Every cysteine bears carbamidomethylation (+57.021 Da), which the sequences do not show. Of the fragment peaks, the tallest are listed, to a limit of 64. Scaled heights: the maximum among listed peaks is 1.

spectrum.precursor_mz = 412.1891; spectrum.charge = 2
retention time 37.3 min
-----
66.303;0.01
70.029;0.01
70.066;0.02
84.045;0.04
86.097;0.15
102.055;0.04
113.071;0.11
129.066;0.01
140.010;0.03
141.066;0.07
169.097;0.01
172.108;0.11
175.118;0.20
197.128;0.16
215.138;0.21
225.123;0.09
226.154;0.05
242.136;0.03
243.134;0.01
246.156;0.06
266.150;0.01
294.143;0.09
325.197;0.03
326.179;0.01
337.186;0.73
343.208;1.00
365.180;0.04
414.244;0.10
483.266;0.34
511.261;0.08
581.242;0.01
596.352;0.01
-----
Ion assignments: 175.118 -> y1, 246.156 -> y2, 343.208 -> y3, 414.244 -> y4, 581.242 -> y5, 243.134 -> b2, 325.197 -> y3-H2O, 326.179 -> y3-NH3, 483.266 -> y5-H3PO4, 242.136 -> y5-H3PO4^2+, 596.352 -> y6-H3PO4, 225.123 -> b2-H2O, 102.055 -> a1, 215.138 -> a2, 169.097 -> int(AP), 70.066 -> immonium P, 84.045 -> immonium E-H2O, 86.097 -> immonium L/I
Leading candidate: ELS[Phospho]APAR
Reliability: near certain, 99%
Chemical formula: C31H55N10O14P; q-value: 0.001; Residues the ladder does not order: E1-L2

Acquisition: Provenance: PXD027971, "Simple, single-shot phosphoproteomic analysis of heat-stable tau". Species listed for the study: Macaca mulatta and Rattus norvegicus. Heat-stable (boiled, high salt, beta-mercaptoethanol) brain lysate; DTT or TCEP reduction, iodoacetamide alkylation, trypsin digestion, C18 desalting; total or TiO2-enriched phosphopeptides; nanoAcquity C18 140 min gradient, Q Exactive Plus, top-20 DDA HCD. Sample details: material: dorsolateral prefrontal cortex; time: 15.5 years of age; age group: young; extract: heat-stable fraction, TiO2 phosphopeptide enrichment. Proteins were proteolysed with trypsin.